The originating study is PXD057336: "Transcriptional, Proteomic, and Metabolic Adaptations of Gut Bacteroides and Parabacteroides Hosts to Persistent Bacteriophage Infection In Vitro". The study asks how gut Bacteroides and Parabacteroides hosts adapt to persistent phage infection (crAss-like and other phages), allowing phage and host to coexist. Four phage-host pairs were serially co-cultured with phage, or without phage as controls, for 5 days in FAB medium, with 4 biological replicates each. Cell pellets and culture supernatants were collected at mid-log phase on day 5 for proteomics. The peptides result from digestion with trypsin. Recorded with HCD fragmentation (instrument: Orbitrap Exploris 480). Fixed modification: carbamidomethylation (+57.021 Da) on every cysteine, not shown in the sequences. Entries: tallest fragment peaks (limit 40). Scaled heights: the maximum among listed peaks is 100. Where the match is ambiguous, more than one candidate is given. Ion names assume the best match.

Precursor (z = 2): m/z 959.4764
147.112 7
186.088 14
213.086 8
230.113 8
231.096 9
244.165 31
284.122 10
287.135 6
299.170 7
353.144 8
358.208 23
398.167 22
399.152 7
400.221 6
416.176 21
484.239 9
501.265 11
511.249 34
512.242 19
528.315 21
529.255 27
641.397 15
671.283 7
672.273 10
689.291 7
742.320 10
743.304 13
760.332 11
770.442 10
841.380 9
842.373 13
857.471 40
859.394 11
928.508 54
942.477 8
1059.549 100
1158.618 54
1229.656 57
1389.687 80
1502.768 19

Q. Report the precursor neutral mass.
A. 1916.938 Da, obtained as 2 × (m/z − 1.00728).

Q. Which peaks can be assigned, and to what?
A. 147.112 [y1+], 244.165 [y2+], 358.208 [y3+], 528.315 [y5+], 641.397 [y6+], 770.442 [y7+], 857.471 [y8+], 928.508 [y9+], 1059.549 [y10+], 1158.618 [y11+], 1229.656 [y12+], 1389.687 [y13+], 1502.768 [y14+], 231.096 [b2+], 416.176 [b4+], 689.291 [b6+], 760.332 [b7+], 859.394 [b8+], 213.086 [b2-H2O+], 284.122 [b3-H2O+], 398.167 [b4-H2O+], 399.152 [b4-NH3+], 511.249 [b5-H2O+], 671.283 [b6-H2O+], 742.320 [b7-H2O+], 743.304 [b7-NH3+], 841.380 [b8-H2O+], 842.373 [b8-NH3+], 186.088 [internal-AN], 287.135 [internal-TAN], 299.170 [internal-ANL], 400.221 [internal-TANL]

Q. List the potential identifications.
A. ETANLCAVMASELGLNPK (99%)